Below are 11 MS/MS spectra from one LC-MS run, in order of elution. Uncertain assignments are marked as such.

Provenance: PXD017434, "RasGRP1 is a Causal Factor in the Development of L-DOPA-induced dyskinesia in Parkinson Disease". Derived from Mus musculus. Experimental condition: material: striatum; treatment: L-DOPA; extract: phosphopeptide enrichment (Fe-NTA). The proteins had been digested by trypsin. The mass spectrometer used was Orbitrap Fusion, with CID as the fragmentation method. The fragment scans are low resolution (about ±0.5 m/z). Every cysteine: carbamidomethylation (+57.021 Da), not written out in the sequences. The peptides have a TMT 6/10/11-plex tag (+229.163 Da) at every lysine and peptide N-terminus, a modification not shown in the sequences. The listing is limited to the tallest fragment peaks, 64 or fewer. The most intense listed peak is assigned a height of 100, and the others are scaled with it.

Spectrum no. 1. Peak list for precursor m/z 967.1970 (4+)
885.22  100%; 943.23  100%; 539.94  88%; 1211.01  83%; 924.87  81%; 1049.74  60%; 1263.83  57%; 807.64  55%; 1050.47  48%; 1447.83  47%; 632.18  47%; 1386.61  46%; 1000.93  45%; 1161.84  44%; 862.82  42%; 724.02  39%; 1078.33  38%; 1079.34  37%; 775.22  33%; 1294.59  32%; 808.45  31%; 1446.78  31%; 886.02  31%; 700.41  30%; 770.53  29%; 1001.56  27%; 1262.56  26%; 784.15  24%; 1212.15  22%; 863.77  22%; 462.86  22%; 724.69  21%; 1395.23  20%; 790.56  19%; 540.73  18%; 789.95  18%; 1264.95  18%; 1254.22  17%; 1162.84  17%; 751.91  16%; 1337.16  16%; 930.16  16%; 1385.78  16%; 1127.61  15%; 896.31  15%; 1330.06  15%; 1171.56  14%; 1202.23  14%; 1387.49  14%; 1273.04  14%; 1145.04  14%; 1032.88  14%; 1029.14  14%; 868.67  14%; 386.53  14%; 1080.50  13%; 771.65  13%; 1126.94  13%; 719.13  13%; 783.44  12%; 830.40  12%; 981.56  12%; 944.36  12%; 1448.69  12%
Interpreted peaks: 770.53 = y8+; 462.86 = y10++ +PG; 981.56 = y11+ +G; 539.94 = y12++ +P; 1262.56 = y14+ +PS; 632.18 = y14++; 1446.78 = y16+ +PS; 724.02 = y16++; 885.22 = y20++; 1145.04 = y26++; 1273.04 = y28++ +QQ; 1211.01 = b21++; 1161.84 = b21-H3PO4++; 1385.78 = b25-H2O++; 1126.94 = b19++ or b34-H3PO4+++; 771.65 = y8+ M+1
Putative IDs:
* RDSDMAS[Phospho]HIQQPGGHGNPGPAPSPSPGPGPGPGASER, probability 70%
* RDS[Phospho]DMASHIQQPGGHGNPGPAPSPSPGPGPGPGASER, probability 15%
These differ only in where the modification sits.

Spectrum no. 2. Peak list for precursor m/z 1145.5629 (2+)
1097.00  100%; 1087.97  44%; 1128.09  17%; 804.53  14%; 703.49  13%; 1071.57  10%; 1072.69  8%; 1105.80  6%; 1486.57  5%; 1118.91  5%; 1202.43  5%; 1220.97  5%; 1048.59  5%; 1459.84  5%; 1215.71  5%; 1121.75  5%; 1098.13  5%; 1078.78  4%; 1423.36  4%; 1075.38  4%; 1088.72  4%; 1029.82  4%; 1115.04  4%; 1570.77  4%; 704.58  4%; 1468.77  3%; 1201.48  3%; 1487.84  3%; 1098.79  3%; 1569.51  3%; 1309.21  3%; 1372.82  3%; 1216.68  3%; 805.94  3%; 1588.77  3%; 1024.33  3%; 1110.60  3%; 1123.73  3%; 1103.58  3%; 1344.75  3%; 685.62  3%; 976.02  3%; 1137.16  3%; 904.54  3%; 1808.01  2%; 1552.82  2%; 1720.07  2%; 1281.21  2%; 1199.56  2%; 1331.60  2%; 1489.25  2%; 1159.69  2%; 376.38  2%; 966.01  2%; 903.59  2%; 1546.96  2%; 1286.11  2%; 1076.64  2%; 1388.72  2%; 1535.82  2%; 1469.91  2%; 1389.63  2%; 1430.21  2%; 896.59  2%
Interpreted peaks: 376.38 = y1+ +K; 703.49 = y4+ +PTE; 804.53 = y5+ +T; 903.59 = y6+ +V; 1071.57 = y8+ +PA; 1215.71 = y10+ +GS; 1720.07 = y16+; 1075.38 = b9+; 1486.57 = b14+; 1201.48 = b11-H2O+; 1388.72 = b14-H3PO4+; 1468.77 = b14-H2O+; 1097.00 = precursor-H3PO4++; 704.58 = y4+ M+1; 1072.69 = y8+ M+1; 1216.68 = y10+ M+1; 1389.63 = b14-H3PO4+ M+1; 1469.91 = b14-H2O+ M+1
Putative IDs:
* S[Phospho]SSSSSSGVGSPAVTPTEK, probability 20%
* SSS[Phospho]SSSSGVGSPAVTPTEK, probability 10%
* SSSSSS[Phospho]SGVGSPAVTPTEK, probability 10%
* SSSSS[Phospho]SSGVGSPAVTPTEK, probability 10%
These differ only in where the modification sits.

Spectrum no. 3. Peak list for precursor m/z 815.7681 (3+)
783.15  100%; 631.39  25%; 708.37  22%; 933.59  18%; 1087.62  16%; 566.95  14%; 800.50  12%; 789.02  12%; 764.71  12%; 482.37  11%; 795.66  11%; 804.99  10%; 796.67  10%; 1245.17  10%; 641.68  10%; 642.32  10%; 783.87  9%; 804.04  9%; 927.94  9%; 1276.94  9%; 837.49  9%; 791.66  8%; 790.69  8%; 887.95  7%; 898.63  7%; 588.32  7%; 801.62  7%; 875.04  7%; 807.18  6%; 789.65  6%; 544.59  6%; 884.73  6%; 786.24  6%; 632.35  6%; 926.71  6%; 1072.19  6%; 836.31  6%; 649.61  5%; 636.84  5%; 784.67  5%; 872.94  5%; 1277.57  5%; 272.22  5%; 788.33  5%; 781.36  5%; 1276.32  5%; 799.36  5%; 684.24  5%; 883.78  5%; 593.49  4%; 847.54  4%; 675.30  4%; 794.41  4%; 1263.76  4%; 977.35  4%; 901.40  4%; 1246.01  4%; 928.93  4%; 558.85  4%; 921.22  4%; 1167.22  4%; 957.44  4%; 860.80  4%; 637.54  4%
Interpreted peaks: 272.22 = y2+ +PR; 482.37 = y4+ +PI; 1263.76 = y10+; 593.49 = b3+ +VTY; 933.59 = b15-H3PO4++; 631.39 = y5-H2O+ or b10-H2O++; 783.15 = precursor-H3PO4+++
Putative IDs:
* VTYPAPPQVPPTRYS[Phospho]PIPR, probability 85%

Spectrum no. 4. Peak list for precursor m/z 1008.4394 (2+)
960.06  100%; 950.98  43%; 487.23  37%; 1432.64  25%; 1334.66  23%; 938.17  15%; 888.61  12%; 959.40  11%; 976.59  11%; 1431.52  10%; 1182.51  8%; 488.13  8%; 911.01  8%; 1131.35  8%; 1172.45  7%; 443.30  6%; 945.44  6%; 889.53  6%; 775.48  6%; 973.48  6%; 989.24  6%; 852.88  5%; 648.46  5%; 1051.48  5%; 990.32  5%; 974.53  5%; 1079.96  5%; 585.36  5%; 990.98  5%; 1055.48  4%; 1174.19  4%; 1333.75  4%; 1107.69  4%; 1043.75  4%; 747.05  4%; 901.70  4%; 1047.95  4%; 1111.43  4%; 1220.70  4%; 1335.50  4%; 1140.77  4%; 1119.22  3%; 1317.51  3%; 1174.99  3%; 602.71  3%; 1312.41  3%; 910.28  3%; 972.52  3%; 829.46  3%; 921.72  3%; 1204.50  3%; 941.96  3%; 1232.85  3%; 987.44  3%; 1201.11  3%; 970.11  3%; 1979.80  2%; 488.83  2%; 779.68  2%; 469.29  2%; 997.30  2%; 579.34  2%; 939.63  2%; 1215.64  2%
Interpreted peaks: 648.46 = y5+; 973.48 = y8+ +PEV; 1334.66 = y11+ +PPS[Phospho]; 1431.52 = y12+ +P; 585.36 = b3+ +STS[Phospho]; 1317.51 = y11-NH3+; 1333.75 = y12-H3PO4+; 945.44 = b7-H3PO4+; 487.23 = b3-H3PO4+ or y8++; 959.40 = precursor-H3PO4++; 1335.50 = y11+ M+1
Putative IDs:
* STS[Phospho]PPPS[Phospho]PEVWAESR, probability 65%
* S[Phospho]TSPPPS[Phospho]PEVWAESR, probability 20%
* ST[Phospho]SPPPS[Phospho]PEVWAESR, probability 10%
These differ only in where the modification sits.

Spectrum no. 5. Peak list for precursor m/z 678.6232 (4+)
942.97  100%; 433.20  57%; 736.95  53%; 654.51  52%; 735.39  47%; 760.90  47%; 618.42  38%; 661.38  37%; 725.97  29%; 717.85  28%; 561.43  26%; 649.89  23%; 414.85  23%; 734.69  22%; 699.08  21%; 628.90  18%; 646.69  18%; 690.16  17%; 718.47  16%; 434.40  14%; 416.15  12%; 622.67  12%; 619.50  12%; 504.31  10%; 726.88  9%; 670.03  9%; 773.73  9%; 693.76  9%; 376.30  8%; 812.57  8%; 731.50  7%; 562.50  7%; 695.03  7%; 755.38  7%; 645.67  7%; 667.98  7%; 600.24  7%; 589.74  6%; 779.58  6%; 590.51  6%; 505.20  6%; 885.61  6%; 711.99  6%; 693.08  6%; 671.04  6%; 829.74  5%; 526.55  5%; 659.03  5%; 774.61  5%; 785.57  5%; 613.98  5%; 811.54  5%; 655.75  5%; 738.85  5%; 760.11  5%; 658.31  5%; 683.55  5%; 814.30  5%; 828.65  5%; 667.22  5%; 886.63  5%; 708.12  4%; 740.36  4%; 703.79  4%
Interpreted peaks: 376.30 = y1+ +K; 433.20 = y2+ +G; 504.31 = y3+ +A; 561.43 = y4+ +G; 618.42 = y5+ +G; 731.50 = y6+ +L; 828.65 = y7+ +P; 414.85 = y7++; 622.67 = y11++; 735.39 = b9++; 885.61 = b12++ +PGF; 942.97 = b13++ +N; 785.57 = b3-NH3+; 734.69 = b10-H3PO4++; 654.51 = precursor-H3PO4++++; 434.40 = y2+ M+1; 562.50 = y4+ M+1; 619.50 = y5+ M+1
Putative IDs:
* KSQSVDIT[Phospho]APGFNPLGGAGK, probability 60%
* KSQS[Phospho]VDITAPGFNPLGGAGK, probability 30%
* KS[Phospho]QSVDITAPGFNPLGGAGK, probability 10%
These differ only in where the modification sits.

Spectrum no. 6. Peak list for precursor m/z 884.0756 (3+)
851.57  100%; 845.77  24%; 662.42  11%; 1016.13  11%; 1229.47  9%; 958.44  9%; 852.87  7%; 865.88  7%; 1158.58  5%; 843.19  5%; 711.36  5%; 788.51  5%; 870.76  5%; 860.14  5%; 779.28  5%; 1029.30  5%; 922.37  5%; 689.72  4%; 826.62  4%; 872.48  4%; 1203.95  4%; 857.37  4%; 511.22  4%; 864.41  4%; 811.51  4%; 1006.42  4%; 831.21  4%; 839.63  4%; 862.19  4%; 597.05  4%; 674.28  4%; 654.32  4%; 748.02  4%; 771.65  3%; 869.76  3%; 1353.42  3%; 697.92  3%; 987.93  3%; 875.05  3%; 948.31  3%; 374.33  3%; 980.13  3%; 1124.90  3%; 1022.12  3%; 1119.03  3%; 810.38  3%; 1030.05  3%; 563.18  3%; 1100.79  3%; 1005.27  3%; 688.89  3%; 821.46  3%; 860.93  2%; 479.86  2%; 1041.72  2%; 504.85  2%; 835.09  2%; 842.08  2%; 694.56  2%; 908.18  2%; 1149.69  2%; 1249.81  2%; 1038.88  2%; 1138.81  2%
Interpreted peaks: 511.22 = y4+; 674.28 = y5+ +Y; 958.44 = y8+ +GLN; 1158.58 = y10+ +EA; 1229.47 = y11+ +A; 697.92 = b11-H3PO4++; 662.42 = b10-H3PO4++ or b4-H2O+; 851.57 = precursor-H3PO4+++
Putative IDs:
* LYSSMS[Phospho]DTNLAEAGLNYHAQR, probability 45%
* LYSS[Phospho]MSDTNLAEAGLNYHAQR, probability 35%
* LYS[Phospho]SMSDTNLAEAGLNYHAQR, probability 15%
These differ only in where the modification sits.

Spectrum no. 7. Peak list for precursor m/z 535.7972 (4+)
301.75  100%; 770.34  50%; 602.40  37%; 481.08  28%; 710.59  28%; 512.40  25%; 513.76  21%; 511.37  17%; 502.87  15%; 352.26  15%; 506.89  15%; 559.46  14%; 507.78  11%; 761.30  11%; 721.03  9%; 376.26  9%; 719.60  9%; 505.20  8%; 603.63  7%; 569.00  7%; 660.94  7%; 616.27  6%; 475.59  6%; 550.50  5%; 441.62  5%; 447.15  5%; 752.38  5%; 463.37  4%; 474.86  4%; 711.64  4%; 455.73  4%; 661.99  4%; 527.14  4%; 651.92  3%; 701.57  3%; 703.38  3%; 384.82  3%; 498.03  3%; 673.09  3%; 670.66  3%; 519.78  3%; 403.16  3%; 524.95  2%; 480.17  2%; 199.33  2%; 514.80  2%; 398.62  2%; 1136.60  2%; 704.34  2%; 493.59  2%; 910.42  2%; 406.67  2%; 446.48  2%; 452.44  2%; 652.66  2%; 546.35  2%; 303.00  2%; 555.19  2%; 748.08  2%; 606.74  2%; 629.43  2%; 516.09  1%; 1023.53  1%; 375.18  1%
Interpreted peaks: 376.26 = y1+ +K; 505.20 = y2+ +E; 602.40 = y3+ +P; 301.75 = y3++; 703.38 = y4+ +T; 352.26 = y4++; 502.87 = y7++ +TTV; 559.46 = y8++ +I; 673.09 = y10++ +NL; 910.42 = b6+; 1023.53 = b7+ +L; 512.40 = b7++; 1136.60 = b8+ +I; 569.00 = b8++; 719.60 = b11++ +TTV; 770.34 = b12++ +T; 463.37 = b7-H3PO4++; 519.78 = b8-H3PO4++; 660.94 = b10-H2O++; 670.66 = b11-H3PO4++; 710.59 = b11-H2O++; 721.03 = b12-H3PO4++; 761.30 = b12-H2O++ or b12-NH3++; 511.37 = precursor-H3PO4++++
Putative IDs:
* GIS[Phospho]QTNLITTVTPEK, probability 70%
* GISQT[Phospho]NLITTVTPEK, probability 25%
These differ only in where the modification sits.

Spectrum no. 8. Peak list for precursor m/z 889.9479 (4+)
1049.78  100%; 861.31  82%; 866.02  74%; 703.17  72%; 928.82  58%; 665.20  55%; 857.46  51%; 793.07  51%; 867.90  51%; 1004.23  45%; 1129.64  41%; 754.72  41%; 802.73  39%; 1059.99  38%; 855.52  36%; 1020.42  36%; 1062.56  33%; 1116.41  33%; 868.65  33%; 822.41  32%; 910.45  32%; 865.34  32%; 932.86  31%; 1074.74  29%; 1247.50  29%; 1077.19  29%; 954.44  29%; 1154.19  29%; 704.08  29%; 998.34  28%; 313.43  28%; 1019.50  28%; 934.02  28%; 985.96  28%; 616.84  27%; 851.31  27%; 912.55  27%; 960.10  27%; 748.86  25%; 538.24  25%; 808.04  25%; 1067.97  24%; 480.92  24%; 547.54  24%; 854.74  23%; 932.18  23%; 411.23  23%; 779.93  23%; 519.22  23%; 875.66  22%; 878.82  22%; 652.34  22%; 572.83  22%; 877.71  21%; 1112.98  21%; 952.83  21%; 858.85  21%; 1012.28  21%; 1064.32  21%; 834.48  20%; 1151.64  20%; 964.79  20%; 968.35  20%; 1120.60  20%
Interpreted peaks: 867.90 = y12++; 932.86 = y13++ +M; 1062.56 = y15++ +EE; 964.79 = y21+++; 1049.78 = y24+++ +PTG; 411.23 = b1+ +T[Phospho]; 912.55 = b13++; 1020.42 = b15++ +ES; 1077.19 = b16++ +L; 1067.97 = b16-H2O++; 1154.19 = b18-H2O++; 703.17 = y9++ or y4+; 865.34 = precursor-H3PO4++++
Putative IDs:
* T[Phospho]PTGNVWMTHEEMESLTAATKPETK, probability 65%
* TPTGNVWMT[Phospho]HEEMESLTAATKPETK, probability 20%
* TPT[Phospho]GNVWMTHEEMESLTAATKPETK, probability 10%
These differ only in where the modification sits.

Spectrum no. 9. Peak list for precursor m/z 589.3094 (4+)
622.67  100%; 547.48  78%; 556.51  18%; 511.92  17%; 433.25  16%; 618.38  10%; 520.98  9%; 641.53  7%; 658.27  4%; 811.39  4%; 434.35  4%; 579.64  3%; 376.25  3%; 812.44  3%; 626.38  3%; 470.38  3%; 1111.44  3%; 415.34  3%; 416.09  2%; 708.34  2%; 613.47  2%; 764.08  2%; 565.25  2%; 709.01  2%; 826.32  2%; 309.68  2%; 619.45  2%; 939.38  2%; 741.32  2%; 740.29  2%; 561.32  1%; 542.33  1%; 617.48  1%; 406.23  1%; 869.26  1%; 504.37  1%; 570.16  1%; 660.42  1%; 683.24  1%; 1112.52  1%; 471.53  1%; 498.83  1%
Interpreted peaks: 376.25 = y1+ +K; 433.25 = y2+ +G; 618.38 = y5+ +GGA; 622.67 = y11++; 708.34 = y13++ +TA; 520.98 = b7++; 1111.44 = b8+ +A; 811.39 = y7-NH3+; 511.92 = b7-H2O++; 434.35 = y2+ M+1; 619.45 = y5+ M+1; 1112.52 = b8+ M+1
Putative IDs:
* SQS[Phospho]VDITAPGFNPLGGAGK, probability 65%
* S[Phospho]QSVDITAPGFNPLGGAGK, probability 30%
These differ only in where the modification sits.

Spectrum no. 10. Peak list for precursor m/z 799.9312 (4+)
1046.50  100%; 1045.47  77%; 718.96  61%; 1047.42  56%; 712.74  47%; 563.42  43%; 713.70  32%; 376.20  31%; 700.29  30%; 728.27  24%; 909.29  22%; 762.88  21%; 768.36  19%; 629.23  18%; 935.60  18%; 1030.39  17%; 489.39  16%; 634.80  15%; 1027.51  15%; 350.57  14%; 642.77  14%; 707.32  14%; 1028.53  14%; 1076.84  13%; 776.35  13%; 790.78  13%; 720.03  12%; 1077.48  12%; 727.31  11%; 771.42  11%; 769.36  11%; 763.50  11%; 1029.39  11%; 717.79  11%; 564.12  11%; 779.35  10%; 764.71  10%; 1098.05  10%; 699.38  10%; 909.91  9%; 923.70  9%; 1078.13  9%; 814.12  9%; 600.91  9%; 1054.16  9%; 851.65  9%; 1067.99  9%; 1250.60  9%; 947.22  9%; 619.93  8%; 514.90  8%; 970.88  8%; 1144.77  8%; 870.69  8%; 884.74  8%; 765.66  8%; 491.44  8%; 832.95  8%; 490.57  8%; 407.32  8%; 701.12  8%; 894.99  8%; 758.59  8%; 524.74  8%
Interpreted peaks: 376.20 = y1+ +K; 489.39 = y2+ +L; 699.38 = y4+ +PI; 407.32 = y5++ +N; 514.90 = y7++ +SQ; 563.42 = y8++ +P; 619.93 = y9++ +L; 909.29 = y15++; 1076.84 = y18++ +PGT[Phospho]; 758.59 = b4+; 1045.47 = b7+ +ASE
Putative IDs:
* TQLWASEPGT[Phospho]PPVPTSLPSQNPILK, probability 75%
* TQLWAS[Phospho]EPGTPPVPTSLPSQNPILK, probability 10%
* TQLWASEPGTPPVPTS[Phospho]LPSQNPILK, probability 5%
These differ only in where the modification sits.

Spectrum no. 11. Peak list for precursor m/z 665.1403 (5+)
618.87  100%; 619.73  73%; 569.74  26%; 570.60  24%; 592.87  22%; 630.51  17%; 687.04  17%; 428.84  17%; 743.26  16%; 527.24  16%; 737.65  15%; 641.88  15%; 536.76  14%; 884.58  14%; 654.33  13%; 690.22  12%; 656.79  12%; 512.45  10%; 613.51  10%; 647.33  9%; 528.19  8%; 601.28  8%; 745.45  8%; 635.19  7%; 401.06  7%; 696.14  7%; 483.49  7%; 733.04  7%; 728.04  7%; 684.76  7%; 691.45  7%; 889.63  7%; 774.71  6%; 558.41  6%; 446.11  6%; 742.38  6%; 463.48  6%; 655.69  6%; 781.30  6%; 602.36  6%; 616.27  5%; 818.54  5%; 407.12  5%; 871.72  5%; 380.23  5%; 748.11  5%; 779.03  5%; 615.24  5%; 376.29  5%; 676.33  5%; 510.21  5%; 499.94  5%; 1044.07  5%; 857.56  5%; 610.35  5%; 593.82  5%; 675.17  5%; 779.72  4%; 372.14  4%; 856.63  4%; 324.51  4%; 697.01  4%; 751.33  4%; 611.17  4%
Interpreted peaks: 376.29 = y1+ +K; 647.33 = y4+ +PSS; 618.87 = y9++; 743.26 = b5+; 428.84 = b6++ +L; 687.04 = b11++; 569.74 = y9-H3PO4++
Putative IDs:
* EAEALLQSMGLTTDSPIVPPPMS[Phospho]PSSK, probability 90%